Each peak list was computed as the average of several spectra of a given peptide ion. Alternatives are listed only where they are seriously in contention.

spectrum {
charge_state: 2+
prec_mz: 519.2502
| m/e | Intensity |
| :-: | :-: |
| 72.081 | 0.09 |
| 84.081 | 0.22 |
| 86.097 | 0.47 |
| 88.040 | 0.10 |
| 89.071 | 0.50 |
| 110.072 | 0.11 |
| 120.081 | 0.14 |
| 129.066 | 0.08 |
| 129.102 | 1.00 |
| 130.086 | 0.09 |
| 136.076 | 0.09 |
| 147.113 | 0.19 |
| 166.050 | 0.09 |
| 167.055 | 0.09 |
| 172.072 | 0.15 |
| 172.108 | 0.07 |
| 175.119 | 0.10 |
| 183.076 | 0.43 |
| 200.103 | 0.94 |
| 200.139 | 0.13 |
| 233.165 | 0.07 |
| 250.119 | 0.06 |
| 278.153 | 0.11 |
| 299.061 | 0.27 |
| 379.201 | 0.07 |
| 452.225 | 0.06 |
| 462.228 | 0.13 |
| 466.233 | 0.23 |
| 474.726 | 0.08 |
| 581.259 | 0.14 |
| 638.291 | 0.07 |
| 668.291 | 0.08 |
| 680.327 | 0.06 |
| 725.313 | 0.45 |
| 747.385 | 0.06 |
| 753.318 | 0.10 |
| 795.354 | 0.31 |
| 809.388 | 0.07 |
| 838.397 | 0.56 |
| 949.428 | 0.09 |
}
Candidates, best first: {"AQLGSN(deam)STMK": 0.99}
Modifications: deamidation on N6
Calculated mass: 1036.4859 Da
Explained intensity: 64%
Protein match: Carbamoyl phosphate synthase large chain (carB, P00968)
Protein positions: 931-940
Residues the ladder does not order: A1-Q2
Fragment ions: imm. K-NH3 = 84.081; imm. L/I = 86.097; y1-H2O = 129.102; y1-NH3 = 130.086; y1 = 147.113; a2 = 172.108; b2-NH3 = 183.076; b2 = 200.103; y2 = 278.153; y3 = 379.201; y4 = 466.233; y9-H2O(2+) = 474.726; y5 = 581.259; y6 = 668.291; y7 = 725.313; y8 = 838.397; y9-NH3 = 949.428

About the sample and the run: Sample organism: Escherichia coli. The spectra were recorded with HCD fragmentation.